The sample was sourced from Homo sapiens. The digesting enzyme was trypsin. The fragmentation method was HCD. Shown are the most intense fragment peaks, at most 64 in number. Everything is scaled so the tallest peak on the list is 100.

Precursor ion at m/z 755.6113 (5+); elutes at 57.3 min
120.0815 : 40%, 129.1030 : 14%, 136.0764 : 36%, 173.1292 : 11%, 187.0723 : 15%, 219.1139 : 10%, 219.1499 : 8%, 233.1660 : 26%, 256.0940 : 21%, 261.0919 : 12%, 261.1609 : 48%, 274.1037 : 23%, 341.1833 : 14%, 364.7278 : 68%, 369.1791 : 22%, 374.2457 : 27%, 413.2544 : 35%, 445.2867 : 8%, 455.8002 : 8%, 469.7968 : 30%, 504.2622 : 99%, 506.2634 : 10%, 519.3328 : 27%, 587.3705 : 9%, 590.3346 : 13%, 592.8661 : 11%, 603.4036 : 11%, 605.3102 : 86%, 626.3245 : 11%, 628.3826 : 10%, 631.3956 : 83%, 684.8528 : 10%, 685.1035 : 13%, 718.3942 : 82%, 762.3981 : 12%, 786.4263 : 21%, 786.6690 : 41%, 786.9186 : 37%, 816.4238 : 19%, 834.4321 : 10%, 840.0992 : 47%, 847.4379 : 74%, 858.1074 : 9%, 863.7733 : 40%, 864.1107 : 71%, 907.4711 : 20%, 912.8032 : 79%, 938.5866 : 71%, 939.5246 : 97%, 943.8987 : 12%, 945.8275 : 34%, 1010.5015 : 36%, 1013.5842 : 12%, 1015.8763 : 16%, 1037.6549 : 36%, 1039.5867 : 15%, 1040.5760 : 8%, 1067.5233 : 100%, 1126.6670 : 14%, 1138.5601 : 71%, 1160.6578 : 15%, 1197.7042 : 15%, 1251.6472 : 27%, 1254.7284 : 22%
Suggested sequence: IRFTLPPLVFAAYQLAFRYKENSKVDDKWEK with an M+1 precursor (0.90)
PTMs: none
Formula: C179H270N44O46
Theoretical neutral mass: 3772.0141 Da
Order not shown by the fragments: I1-L5, Y13-D27, K28-K31
Marked peaks: 120.0815: imm(F), 129.1030: y1-H2O, 136.0764: imm(Y), 364.7278: b6++, 413.2544: b7++, 469.7968: b8++, 519.3328: b9++, 590.3346: y4, 592.8661: b10++, 603.4036: a5, 628.3826: b11++, 631.3956: b5, 816.4238: y19+++, 840.0992: y20+++, 863.7733: y21+++, 864.1107: y21+++ isotope, 912.8032: y22+++, 938.5866: b8, 945.8275: y23+++, 1015.8763: y25+++, 1037.6549: b9
Apparently also in the isolation window: GESIPIRLFLAGYELTPTMR, charge 3, m/z 755.41; its peaks: 187.0723: b2, 274.1037: b3, 504.2622: y4, 605.3102: y5, 718.3942: y6, 847.4379: y7, 1010.5015: y8, 1013.5842: b9, 1067.5233: y9, 1126.6670: b10, 1138.5601: y10, 1197.7042: b11, 1251.6472: y11, 1254.7284: b12